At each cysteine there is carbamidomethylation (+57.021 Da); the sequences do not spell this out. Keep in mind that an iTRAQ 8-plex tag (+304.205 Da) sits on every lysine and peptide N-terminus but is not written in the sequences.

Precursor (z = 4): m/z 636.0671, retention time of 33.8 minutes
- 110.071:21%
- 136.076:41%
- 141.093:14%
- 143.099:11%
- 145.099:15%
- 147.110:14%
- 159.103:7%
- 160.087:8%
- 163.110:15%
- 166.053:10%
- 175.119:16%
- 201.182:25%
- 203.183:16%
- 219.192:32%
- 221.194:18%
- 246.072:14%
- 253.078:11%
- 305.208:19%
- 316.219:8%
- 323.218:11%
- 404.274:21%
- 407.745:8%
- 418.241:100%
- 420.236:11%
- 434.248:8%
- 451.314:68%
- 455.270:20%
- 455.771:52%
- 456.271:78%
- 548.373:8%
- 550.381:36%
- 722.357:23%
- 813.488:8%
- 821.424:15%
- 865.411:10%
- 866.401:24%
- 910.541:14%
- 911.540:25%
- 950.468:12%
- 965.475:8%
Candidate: DTGSGVEQCDMTGSYVVK
ID confidence: high, 90%
Mods: only the fixed ones
Chemical formula: C92[13C]14H173N27[15N]2O38S2
Calculated monoisotopic mass: 2540.2348 Da
Error: +1.8 ppm
Backbone bonds with an ion: 6 of 17
Protein match: Fibronectin type-III domain-containing protein (C7M84_009145, A0A3R7PHX2)
Position in protein: 2152-2169
Identified fragments: 136.076 = imm(Y), 305.208 = cleaved tag, 420.236 = b1, 451.314 = y1, 550.381 = y2, 722.357 = b5, 821.424 = b6, 950.468 = b7

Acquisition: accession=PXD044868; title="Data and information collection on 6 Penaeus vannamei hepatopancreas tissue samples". Sample from Penaeus vannamei. Conditions of this sample: material: hepatopancreas; treatment: white spot syndrome virus infection; time: 12 h post infection. Digested with trypsin. For these measurements the instrument was Q Exactive HF.